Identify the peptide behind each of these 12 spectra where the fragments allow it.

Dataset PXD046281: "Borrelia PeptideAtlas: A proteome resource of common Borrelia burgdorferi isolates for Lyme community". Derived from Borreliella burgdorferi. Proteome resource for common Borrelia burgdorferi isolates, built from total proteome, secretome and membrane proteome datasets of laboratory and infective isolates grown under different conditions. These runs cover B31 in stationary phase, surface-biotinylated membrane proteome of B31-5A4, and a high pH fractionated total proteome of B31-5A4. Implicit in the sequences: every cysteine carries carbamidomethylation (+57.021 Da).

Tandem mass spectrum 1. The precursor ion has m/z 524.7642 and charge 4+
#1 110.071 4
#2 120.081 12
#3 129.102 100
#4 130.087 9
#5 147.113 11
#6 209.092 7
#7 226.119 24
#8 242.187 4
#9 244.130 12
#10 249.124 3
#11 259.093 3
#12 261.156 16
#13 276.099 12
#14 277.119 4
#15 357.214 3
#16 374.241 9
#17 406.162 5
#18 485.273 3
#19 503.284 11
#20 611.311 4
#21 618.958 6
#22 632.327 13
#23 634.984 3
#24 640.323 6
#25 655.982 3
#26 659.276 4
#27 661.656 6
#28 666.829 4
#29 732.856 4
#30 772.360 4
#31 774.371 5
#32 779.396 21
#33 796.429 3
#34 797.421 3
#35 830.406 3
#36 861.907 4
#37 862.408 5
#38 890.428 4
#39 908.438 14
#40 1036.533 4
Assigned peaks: nothing assigned
Candidate peptides: none found

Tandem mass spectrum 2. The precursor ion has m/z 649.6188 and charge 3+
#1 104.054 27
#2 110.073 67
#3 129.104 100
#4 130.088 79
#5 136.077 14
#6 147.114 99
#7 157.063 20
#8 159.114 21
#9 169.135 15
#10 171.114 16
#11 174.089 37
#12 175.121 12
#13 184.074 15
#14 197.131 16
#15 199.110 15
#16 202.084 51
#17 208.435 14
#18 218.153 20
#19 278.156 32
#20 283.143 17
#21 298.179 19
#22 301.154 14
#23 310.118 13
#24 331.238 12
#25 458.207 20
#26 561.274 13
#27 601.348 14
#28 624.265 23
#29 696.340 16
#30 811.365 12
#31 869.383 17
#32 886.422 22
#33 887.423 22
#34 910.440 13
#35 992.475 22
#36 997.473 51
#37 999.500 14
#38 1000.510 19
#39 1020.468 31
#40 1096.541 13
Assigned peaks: nothing assigned
Candidate peptides: not identified

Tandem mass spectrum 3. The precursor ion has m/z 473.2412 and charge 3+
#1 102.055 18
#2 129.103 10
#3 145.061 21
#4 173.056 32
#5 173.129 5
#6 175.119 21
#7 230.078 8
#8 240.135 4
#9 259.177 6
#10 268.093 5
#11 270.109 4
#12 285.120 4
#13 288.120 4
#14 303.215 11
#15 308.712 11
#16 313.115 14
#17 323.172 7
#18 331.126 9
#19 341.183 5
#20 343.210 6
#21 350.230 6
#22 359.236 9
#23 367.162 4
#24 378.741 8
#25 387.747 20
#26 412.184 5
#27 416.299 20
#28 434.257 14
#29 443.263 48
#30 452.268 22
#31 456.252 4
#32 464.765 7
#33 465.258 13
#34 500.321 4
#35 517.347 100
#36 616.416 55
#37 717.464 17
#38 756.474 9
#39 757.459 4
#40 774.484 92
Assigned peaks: nothing assigned
Candidate peptides: unknown

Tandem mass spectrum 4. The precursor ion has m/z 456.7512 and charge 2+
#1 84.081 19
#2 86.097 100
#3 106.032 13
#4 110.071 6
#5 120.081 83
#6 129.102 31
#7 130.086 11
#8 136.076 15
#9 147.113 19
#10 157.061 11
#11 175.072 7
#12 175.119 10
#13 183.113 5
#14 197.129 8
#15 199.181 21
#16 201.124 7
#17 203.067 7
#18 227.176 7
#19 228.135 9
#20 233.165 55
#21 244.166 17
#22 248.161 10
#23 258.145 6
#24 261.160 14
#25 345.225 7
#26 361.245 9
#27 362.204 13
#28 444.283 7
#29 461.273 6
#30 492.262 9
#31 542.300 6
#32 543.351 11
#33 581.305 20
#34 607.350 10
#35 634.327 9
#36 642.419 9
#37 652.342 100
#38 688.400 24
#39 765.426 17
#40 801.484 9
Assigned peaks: nothing assigned
Candidate peptides: no peptide assigned

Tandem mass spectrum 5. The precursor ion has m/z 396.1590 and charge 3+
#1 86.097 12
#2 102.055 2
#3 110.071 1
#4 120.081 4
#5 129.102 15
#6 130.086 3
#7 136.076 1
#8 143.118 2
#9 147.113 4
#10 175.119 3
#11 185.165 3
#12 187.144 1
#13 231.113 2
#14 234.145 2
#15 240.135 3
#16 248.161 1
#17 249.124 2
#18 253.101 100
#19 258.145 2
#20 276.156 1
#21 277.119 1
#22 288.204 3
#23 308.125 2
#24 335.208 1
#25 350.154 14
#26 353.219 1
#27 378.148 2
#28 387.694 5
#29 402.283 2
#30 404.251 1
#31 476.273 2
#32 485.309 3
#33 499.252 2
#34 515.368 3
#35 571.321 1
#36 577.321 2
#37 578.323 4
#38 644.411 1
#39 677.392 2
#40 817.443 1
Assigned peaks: nothing assigned
Candidate peptides: unidentified

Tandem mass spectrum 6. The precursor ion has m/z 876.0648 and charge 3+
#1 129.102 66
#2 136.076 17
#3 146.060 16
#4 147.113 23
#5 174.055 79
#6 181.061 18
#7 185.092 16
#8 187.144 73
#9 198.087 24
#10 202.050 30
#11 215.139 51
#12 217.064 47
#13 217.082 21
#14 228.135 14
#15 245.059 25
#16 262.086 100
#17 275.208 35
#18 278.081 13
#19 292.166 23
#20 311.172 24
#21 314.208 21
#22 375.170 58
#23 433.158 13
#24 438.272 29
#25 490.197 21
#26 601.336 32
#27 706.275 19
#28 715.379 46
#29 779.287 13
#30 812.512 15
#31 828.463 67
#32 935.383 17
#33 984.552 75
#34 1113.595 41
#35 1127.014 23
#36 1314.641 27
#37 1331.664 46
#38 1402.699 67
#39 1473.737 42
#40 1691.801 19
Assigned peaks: nothing assigned
Candidate peptides: unknown

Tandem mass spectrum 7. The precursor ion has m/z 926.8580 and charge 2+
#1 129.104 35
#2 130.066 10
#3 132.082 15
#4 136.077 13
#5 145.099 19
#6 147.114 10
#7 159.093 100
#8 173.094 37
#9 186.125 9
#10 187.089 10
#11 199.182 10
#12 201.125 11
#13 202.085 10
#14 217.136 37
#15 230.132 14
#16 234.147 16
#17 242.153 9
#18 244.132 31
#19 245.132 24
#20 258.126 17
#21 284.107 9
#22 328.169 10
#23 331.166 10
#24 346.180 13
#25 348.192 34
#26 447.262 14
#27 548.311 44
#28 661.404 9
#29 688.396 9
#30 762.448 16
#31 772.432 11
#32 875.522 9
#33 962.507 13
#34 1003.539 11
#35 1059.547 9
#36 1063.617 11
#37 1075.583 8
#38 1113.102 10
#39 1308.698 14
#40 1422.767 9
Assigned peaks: nothing assigned
Candidate peptides: none found

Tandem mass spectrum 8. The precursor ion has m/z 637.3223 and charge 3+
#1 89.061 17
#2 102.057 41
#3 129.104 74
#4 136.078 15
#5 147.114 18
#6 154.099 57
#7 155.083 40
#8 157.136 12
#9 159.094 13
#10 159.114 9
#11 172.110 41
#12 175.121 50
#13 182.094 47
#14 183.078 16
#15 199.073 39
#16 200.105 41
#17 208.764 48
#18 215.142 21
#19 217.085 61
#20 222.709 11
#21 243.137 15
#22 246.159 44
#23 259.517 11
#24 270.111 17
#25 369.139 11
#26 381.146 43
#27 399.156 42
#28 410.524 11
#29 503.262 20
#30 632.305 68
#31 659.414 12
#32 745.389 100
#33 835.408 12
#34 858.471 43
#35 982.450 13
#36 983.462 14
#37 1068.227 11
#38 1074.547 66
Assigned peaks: nothing assigned
Candidate peptides: unassigned

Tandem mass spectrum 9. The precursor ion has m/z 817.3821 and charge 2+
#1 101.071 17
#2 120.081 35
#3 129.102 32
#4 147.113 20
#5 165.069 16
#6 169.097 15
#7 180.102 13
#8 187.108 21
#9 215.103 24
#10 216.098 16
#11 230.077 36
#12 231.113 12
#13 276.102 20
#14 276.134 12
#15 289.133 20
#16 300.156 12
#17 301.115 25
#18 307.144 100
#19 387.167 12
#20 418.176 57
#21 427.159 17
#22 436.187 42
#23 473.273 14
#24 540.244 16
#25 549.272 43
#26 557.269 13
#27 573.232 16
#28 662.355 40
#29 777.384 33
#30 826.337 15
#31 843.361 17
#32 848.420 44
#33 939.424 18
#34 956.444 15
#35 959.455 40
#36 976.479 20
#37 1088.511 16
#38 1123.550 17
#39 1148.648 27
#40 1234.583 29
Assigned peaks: nothing assigned
Candidate peptides: none found

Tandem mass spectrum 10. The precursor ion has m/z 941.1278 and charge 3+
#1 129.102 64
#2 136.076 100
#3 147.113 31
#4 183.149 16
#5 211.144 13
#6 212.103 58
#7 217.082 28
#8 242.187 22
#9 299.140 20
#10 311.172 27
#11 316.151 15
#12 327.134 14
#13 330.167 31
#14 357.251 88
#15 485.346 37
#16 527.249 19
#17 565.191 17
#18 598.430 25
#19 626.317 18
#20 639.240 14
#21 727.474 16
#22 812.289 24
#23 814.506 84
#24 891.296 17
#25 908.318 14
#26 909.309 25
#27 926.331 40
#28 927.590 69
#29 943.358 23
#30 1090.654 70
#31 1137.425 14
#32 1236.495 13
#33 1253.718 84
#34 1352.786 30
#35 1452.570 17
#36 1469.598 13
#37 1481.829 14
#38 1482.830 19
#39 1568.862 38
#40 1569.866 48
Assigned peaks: nothing assigned
Candidate peptides: unknown

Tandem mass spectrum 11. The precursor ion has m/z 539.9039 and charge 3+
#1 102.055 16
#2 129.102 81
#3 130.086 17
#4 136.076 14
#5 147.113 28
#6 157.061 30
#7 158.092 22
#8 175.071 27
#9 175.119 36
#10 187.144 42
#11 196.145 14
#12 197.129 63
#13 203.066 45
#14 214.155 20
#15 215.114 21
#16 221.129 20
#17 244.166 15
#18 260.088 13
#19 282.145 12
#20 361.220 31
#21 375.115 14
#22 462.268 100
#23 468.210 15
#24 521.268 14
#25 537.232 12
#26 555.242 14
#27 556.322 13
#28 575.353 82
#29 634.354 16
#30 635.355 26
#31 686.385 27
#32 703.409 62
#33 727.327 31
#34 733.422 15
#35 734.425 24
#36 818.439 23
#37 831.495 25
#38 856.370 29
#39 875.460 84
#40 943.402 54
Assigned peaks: nothing assigned
Candidate peptides: no reliable match

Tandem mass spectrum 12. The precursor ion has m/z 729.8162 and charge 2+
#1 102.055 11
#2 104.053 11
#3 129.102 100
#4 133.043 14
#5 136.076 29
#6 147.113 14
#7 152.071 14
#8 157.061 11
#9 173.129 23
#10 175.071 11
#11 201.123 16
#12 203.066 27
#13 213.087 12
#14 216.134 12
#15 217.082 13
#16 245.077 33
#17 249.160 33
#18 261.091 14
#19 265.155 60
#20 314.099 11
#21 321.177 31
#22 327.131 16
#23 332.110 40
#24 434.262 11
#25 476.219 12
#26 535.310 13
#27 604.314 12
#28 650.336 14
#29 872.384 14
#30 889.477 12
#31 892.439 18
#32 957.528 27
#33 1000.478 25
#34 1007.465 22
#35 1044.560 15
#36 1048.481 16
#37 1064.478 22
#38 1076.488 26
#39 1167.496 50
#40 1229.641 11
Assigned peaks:
147.113  y1
321.177  y3
434.262  y4
535.310  y5
650.336  y6
201.123  b2
129.102  y1-H2O
216.134  y2-H2O
173.129  a2
102.055  imm. E
Candidate peptides:
#1 ISST(+79.97)PENN(+0.98)TLSSK (0.85)
#2 ISS(+79.97)TPENN(+0.98)TLSSK (0.10)
Positional isomers that this scan does not fully resolve.
Elemental formula: C56H96N15O28P
Precursor error: -7.4 ppm
Explained intensity: 28%